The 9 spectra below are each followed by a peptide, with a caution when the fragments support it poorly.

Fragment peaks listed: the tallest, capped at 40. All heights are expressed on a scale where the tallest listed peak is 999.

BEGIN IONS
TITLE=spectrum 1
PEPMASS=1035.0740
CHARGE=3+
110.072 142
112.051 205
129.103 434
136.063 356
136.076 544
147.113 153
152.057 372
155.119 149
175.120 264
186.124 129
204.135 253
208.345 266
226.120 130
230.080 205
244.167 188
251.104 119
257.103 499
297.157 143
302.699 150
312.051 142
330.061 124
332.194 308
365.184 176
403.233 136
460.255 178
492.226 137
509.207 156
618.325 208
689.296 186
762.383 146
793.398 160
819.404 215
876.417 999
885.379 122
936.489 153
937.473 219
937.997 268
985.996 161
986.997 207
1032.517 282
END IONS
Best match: S(ph)INDNYSYNSSSAYDYM(ox)GVGGGSGTGAGAGK (confidence 55%); else SINDNYS(ph)YNSSSAYDYM(ox)GVGGGSGTGAGAGK (confidence 5%); else SINDNYSYNS(ph)SSAYDYM(ox)GVGGGSGTGAGAGK (confidence 5%); else SINDNYSYNSS(ph)SAYDYM(ox)GVGGGSGTGAGAGK (confidence 5%)
Same sequence; the site is what is uncertain.
What each peak is under the best match: y1 (147.11), y2 (204.14), y4 (332.19), y5 (403.23), y6 (460.26), y8 (618.33), y10 (762.38), y11 (819.40), y12 (876.42), y14 (1032.52), y1-18 (129.10), y2-18 (186.12), b3-98 (297.16), b6-98 (689.30), imm(Y) (136.08)

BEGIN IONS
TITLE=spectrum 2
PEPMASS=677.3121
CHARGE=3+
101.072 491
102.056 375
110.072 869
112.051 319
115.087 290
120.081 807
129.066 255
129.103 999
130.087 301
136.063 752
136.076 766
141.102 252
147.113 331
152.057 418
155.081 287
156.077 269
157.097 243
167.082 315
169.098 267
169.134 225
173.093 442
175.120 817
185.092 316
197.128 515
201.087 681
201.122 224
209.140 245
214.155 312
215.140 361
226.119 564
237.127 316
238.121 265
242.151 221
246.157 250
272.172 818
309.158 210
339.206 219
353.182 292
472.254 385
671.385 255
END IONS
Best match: TTGDSQPSFAS(ph)SLPASQLR (confidence 25%); else TTGDSQPSFASS(ph)LPASQLR (confidence 20%)
Same sequence; the site is what is uncertain.
What each peak is under the best match: y1 (175.12), y6 (671.39), b2-18 (185.09), imm(Q) (101.07), imm(F) (120.08)

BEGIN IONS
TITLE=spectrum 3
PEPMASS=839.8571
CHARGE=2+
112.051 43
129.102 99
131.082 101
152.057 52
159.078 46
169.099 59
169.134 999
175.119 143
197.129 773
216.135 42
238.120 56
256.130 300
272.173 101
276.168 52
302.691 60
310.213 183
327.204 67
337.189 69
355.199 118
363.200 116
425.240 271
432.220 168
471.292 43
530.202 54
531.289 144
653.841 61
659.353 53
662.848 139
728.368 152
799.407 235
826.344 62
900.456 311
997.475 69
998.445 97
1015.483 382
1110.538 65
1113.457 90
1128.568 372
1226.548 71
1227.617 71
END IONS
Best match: SAPVLDTAS(ph)QVS(ph)STR (confidence 55%); else SAPVLDT(ph)ASQVS(ph)STR (confidence 35%)
Same sequence; the site is what is uncertain.
Taxon: Neurospora crassa
What each peak is under the best match: y1 (175.12), y2 (276.17), y3 (363.20), y4 (530.20), b2 (159.08), b3 (256.13), b4 (355.20), y4-98 (432.22), y5-98 (531.29), y6-98 (659.35), y7-98 (826.34), y10-98 (1113.46), y11-98 (1226.55), b3-18 (238.12), b4-18 (337.19), a2 (131.08), a4 (327.20), int(PVL) (310.21), int(PVLD) (425.24)

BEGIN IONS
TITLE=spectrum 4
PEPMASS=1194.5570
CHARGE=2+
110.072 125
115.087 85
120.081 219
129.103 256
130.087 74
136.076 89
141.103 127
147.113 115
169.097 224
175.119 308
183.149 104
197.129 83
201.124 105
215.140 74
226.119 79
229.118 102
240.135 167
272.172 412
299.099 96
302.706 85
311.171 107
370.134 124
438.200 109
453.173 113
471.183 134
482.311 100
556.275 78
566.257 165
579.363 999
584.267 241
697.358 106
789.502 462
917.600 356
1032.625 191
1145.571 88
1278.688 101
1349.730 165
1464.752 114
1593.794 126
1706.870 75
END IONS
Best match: AGS(ph)GDTLLEDAMDDKPLPPIPR (confidence 60%); else AGSGDT(ph)LLEDAMDDKPLPPIPR (confidence 40%)
Same sequence; the site is what is uncertain.
Taxon: Neurospora crassa
What each peak is under the best match: y1 (175.12), y2 (272.17), y4 (482.31), y5 (579.36), y7 (789.50), y8 (917.60), y9 (1032.63), y11 (1278.69), y12 (1349.73), y13 (1464.75), y14 (1593.79), y15 (1706.87), b5-98 (370.13), b6-98 (471.18), b7-98 (584.27), b8-98 (697.36), p-98^2+ (1145.57), int(TL-18) (197.13), int(TL) (215.14)

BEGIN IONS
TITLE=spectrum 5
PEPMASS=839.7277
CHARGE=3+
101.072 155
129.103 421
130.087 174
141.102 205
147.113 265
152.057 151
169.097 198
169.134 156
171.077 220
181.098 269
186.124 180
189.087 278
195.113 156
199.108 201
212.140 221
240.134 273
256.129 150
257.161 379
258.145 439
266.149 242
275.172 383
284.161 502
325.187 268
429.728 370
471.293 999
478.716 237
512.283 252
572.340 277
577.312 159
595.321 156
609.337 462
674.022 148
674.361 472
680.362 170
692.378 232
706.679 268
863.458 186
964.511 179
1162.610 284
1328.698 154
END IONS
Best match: TS(ph)LPPASAGKTPS(ph)PTTYQTPVQK (confidence 50%); else T(ph)SLPPASAGKTPS(ph)PTTYQTPVQK (confidence 15%); else TS(ph)LPPASAGKT(ph)PSPTTYQTPVQK (confidence 10%)
Same sequence; the site is what is uncertain.
What each peak is under the best match: y1 (147.11), y2 (275.17), y4 (471.29), y5 (572.34), y7 (863.46), y8 (964.51), y10 (1162.61), y1-18 (129.10), y1-17 (130.09), y2-18 (257.16), y2-17 (258.15), b2-98 (171.08), b3-98 (284.16), int(PAS) (256.13), int(PPA) (266.15), int(PVQ) (325.19), int(PASAGK) (512.28), imm(Q) (101.07)

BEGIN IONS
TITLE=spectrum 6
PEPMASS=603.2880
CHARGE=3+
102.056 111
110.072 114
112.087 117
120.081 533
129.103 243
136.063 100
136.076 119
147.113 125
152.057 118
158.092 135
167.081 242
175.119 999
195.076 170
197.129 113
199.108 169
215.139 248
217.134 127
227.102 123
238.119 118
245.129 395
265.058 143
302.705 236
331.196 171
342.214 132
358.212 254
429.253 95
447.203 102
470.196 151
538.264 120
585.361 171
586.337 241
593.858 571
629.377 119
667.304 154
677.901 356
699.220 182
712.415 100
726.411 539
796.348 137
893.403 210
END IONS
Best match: no confident match

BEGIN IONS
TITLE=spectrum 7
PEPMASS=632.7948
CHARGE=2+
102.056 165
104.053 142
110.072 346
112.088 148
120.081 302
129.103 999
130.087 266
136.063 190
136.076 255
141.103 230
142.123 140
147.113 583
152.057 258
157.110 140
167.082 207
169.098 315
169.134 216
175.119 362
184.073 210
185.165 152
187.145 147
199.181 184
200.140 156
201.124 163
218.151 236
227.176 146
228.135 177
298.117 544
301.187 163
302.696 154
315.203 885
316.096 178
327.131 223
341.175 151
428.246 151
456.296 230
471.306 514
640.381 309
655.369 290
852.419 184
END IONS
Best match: no confident match

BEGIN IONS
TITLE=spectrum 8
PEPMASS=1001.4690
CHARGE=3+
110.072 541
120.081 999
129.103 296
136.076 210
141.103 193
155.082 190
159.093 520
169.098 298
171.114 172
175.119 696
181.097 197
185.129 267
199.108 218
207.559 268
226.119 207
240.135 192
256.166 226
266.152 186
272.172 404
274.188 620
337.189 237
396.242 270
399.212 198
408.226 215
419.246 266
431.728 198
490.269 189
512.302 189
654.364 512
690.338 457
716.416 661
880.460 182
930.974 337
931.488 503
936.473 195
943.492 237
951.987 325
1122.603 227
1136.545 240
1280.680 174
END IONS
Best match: no confident match

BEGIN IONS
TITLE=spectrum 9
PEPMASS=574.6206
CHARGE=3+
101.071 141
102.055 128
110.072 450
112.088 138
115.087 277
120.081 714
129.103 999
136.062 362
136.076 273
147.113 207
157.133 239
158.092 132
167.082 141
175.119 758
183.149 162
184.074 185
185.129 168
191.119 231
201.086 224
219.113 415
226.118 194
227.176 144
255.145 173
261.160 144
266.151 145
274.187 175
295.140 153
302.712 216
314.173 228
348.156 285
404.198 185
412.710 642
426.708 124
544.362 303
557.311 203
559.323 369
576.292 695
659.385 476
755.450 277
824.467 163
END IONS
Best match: unidentified

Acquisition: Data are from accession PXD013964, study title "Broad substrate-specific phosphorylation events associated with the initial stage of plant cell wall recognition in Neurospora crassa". Source organism: Neurospora crassa. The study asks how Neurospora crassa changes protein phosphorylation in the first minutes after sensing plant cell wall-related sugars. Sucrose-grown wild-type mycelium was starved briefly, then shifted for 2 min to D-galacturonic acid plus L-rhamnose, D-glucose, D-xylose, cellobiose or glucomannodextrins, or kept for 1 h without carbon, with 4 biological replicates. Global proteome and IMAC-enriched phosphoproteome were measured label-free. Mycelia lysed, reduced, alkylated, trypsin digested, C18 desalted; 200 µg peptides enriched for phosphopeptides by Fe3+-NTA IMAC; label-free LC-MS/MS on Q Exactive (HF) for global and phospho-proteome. Cleaved with trypsin.